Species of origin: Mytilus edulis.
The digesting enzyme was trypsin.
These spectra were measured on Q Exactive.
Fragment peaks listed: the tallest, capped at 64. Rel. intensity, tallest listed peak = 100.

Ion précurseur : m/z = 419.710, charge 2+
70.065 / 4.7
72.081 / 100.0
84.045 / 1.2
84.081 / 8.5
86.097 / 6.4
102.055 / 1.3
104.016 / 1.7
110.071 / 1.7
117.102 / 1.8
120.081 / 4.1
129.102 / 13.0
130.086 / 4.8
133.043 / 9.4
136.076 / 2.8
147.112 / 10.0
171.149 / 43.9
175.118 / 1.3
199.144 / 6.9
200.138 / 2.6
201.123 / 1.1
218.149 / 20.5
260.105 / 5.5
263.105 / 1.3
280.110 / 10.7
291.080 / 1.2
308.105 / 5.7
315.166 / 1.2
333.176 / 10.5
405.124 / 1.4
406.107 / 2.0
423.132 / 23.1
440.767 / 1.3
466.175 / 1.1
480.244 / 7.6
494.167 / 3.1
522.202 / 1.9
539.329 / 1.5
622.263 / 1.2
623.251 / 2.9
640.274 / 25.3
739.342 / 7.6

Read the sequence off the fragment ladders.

The neutral mass is 837.405 Da for the 2+ precursor at m/z 419.710.

Here is the y series, read from the C-terminus and starting from water plus a proton (19.018):
y1 147.112: +128.094 = K
y2 218.149: +71.037 = A
y3 333.176: +115.027 = D
y4 480.244: +147.068 = F
y5 640.274: +160.030 = C(+57.02)
y6 739.342: +99.068 = V
From the end of the y ladder to the whole peptide (MH+): 99.07 = V

The peptide assignment is VVC[Carbamidomethyl]FDAK, for which the calculated mass is 837.405 Da.

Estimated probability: 0.99
Fragment ions: [(72.081, "imm. V"), (171.149, "a2"), (640.274, "y5"), (423.132, "int(C[Carbamidomethyl]FD)"), (218.149, "y2"), (129.102, "y1-H2O"), (280.110, "int(C[Carbamidomethyl]F-CO)"), (333.176, "y3"), (147.112, "y1"), (133.043, "imm. C(cam)"), (84.081, "imm. K-NH3"), (480.244, "y4"), (739.342, "y6"), (199.144, "b2"), (308.105, "int(C[Carbamidomethyl]F)"), (260.105, "int(VC[Carbamidomethyl])"), (130.086, "y1-NH3"), (120.081, "imm. F"), (494.167, "int(C[Carbamidomethyl]FDA)"), (623.251, "y5-NH3"), (200.138, "y2-H2O"), (522.202, "int(VC[Carbamidomethyl]FD)"), (315.166, "y3-H2O"), (622.263, "y5-H2O"), (201.123, "y2-NH3")]